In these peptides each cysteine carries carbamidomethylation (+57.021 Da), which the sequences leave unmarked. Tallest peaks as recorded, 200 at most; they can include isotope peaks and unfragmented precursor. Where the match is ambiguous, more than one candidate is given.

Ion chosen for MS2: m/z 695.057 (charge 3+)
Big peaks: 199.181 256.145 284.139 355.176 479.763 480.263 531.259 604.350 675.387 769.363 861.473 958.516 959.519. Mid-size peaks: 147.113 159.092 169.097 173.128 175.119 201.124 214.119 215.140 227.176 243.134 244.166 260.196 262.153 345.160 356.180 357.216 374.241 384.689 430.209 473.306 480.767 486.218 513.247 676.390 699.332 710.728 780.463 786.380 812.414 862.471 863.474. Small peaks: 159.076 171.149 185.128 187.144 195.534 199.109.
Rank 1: LLPAFNTPTGIPWAMVNLK
Certainty: 99%
Modifications: none
Elemental formula: C99H155N23O24S
Calculated mass: 2082.1336 Da
Explained intensity: 80%
From protein: Mannosyl-oligosaccharide 1,2-alpha-mannosidase IB (Man1a2, P39098)
Location: 298-316
Taxon: Mus musculus
Assigned peaks: [(147.113, "y_1"), (260.196, "y_2"), (374.241, "y_3"), (473.306, "y_4"), (604.350, "y_5"), (675.387, "y_6"), (861.473, "y_7"), (958.516, "y_8"), (479.763, "y_8²⁺"), (227.176, "b_2"), (357.216, "y_3-NH3"), (199.181, "a_2"), (159.076, "internal TG"), (169.097, "internal PA"), (199.109, "internal TP"), (214.119, "internal VN"), (256.145, "internal PW-CO"), (284.139, "internal PW"), (345.160, "internal MVN"), (355.176, "internal PWA"), (430.209, "internal PAFN"), (486.218, "internal PWAM"), (531.259, "internal PAFNT"), (699.332, "internal PWAMVN"), (159.092, "immonium W"), (356.180, "internal PWA 13C"), (480.263, "y_8²⁺ 13C"), (480.767, "y_8²⁺ 13C2"), (676.390, "y_6 13C"), (862.471, "y_7 13C"), (863.474, "y_7 13C2"), (959.519, "y_8 13C")]

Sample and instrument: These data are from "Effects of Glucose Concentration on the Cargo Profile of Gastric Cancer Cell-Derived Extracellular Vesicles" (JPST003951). Sample from Mus musculus. Recorded for this sample: strain: GAN-KP gastric cancer cells; material: extracellular vesicles from conditioned medium. The proteins underwent trypsin digestion. Analysis was carried out on Q Exactive.